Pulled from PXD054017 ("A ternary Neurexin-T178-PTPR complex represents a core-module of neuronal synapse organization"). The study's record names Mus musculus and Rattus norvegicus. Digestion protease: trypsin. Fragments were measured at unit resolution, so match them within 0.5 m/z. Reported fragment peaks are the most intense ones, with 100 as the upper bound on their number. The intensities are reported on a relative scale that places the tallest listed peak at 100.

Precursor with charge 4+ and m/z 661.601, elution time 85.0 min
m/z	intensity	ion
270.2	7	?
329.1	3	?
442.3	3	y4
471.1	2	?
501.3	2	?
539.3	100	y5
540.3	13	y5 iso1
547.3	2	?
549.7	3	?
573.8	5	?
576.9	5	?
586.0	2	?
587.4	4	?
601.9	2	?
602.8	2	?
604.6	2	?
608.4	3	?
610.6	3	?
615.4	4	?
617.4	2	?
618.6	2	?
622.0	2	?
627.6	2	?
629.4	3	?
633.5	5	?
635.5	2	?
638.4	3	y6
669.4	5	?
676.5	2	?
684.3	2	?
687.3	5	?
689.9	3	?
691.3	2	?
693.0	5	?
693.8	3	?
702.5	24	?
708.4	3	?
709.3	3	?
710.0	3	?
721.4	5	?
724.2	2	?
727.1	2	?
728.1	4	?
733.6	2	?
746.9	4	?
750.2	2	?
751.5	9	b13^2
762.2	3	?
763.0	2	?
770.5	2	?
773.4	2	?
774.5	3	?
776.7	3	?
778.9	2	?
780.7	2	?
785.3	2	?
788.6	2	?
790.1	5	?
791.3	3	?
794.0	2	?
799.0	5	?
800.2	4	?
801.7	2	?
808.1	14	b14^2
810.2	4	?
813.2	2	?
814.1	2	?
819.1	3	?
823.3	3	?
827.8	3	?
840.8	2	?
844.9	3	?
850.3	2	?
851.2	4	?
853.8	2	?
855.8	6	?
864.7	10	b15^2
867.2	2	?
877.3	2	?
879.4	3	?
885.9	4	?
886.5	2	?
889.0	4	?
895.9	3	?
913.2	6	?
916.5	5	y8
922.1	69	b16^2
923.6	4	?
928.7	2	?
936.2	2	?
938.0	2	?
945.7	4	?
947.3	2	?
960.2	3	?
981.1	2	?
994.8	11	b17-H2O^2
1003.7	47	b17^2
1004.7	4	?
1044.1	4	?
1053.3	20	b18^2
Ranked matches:
1) SQLSC[+57.0215]VVVDDIERLLDYVPIGPR [almost certain, 99%]
Molecular formula: C116H191N31O37S | Backbone bonds with an ion: 7 of 22 | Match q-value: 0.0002 | Observed mass: 2642.375 Da | Residues the ladder does not order: S1-R13, I20-R23